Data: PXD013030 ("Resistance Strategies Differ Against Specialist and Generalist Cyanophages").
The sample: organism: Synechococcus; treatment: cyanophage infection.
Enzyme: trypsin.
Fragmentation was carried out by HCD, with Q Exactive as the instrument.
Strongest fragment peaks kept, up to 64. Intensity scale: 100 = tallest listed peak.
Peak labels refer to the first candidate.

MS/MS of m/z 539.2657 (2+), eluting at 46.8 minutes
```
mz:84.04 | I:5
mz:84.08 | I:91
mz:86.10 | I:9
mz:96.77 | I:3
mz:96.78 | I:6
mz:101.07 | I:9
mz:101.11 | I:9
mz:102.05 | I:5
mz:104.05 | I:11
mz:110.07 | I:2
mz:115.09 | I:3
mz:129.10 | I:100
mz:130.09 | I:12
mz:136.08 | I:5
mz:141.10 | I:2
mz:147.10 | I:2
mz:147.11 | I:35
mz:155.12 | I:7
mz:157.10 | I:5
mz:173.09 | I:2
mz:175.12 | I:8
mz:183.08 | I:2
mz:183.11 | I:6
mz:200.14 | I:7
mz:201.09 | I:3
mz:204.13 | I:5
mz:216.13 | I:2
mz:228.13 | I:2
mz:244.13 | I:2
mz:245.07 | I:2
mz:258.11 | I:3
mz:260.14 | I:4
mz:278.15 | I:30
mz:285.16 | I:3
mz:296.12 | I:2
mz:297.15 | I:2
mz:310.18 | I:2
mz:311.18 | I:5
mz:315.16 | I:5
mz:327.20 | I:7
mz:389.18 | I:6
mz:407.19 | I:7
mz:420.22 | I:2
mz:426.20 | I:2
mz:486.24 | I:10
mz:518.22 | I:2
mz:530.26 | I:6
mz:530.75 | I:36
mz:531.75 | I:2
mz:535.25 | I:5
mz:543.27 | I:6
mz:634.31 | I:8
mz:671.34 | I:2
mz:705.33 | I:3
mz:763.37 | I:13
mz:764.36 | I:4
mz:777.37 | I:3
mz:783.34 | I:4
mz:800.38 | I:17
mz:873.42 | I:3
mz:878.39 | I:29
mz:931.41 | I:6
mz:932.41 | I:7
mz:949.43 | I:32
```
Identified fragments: 84.04 = Imm-E-H2O, 84.08 = Imm-K-NH3, 101.07 = Imm-Q, 101.11 = a1, 102.05 = Imm-E, 104.05 = Imm-M, 129.10 = y1-H2O, 130.09 = y1-NH3, 147.11 = y1, 183.11 = b2-NH3, 200.14 = b2, 228.13 = int(VQ), 245.07 = int(DE), 258.11 = int(QE), 260.14 = y2-H2O, 278.15 = y2, 297.15 = b3-H2O, 315.16 = b3, 389.18 = y3-H2O, 407.19 = y3, 426.20 = b4-H2O, 518.22 = y4-NH3, 530.26 = precursor-H2O^2, 530.75 = precursor-NH3^2, 535.25 = y4, 543.27 = b5, 634.31 = y5, 671.34 = b6, 763.37 = y6, 783.34 = b7-NH3, 800.38 = b7, 878.39 = y7, 931.41 = b8, 932.41 = y8-NH3, 949.43 = y8
Rank 1: KADEVQEMK - 99%
PTMs: none
Molecular formula: C44H76N12O17S
Calculated mass: 1076.5172 Da
Error: -0.3 ppm
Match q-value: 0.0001